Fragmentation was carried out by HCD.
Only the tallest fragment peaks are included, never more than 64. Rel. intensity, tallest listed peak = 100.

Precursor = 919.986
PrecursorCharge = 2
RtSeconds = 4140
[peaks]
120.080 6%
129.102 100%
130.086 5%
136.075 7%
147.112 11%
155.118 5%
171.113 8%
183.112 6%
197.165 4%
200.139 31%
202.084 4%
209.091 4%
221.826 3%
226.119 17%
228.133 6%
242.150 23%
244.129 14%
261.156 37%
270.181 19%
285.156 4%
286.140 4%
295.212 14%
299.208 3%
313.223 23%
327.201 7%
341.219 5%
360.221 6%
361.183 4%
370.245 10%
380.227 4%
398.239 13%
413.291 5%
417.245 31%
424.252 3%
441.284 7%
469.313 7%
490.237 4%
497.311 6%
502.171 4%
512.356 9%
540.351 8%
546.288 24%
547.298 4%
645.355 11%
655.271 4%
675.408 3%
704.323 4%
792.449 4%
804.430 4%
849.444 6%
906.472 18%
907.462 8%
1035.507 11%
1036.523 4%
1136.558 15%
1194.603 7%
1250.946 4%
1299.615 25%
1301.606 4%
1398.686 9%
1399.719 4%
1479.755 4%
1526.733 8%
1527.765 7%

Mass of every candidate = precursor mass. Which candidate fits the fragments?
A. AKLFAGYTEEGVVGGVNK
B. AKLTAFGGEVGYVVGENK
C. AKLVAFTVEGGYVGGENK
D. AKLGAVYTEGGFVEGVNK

D, sequence AKLGAVYTEGGFVEGVNK.

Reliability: 99%
Peaks accounted for: immonium F = 120.080, y1-H2O = 129.102, y1-NH3 = 130.086, immonium Y = 136.075, y1 = 147.112, int. LG = 171.113, b2-NH3 = 183.112, b2 = 200.139, int. GAV = 228.133, int. LGA = 242.150, y2-NH3 = 244.129, y2 = 261.156, int. VEG = 286.140, b3-H2O = 295.212, int. KLG = 299.208, b3 = 313.223, int. LGAV = 341.219, y3 = 360.221, b4 = 370.245, y4 = 417.245, b5-NH3 = 424.252, b5 = 441.284, a6 = 512.356, b6 = 540.351, y5 = 546.288, y6 = 645.355, y8 = 849.444, y9 = 906.472, y10 = 1035.507, y11 = 1136.558, b12 = 1194.603, y12 = 1299.615, y13 = 1398.686, b15 = 1479.755, y15 = 1526.733